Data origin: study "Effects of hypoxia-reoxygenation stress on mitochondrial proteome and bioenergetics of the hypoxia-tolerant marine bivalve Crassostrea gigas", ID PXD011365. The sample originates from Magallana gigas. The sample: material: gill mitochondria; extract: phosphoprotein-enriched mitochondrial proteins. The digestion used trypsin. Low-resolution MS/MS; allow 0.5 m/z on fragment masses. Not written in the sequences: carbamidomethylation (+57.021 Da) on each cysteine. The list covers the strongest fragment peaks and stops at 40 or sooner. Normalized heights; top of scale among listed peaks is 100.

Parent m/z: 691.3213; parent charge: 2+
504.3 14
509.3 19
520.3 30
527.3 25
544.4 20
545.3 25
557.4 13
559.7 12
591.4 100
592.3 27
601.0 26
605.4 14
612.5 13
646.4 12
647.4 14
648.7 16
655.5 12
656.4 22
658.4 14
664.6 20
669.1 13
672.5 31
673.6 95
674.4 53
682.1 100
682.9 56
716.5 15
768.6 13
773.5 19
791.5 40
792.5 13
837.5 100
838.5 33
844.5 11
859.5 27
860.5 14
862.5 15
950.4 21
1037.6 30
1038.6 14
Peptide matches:
1) ASGESLFVANHSY, 99%
Modified residues: none | Formula: C61H88N16O21 | Monoisotopic mass: 1380.6310 Da | Precursor error: -2.1 ppm | Cleavages seen: 6 of 12 | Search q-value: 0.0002 | Precursor neutral mass: 1380.628 Da | Order not fixed by the main ion series: A1-S2, G3-E4, F7-V8, N10-Y13
Explained peaks:
520.3 → y4
591.4 → y5
837.5 → y7
950.4 → y8
1037.6 → y9
612.5 → y11^2
545.3 → b6
791.5 → b8
862.5 → b9
527.3 → b6-18
773.5 → b8-18
844.5 → b9-18
682.1 → p-18^2
592.3 → y5 isotope
792.5 → b8 isotope
838.5 → y7 isotope
1038.6 → y9 isotope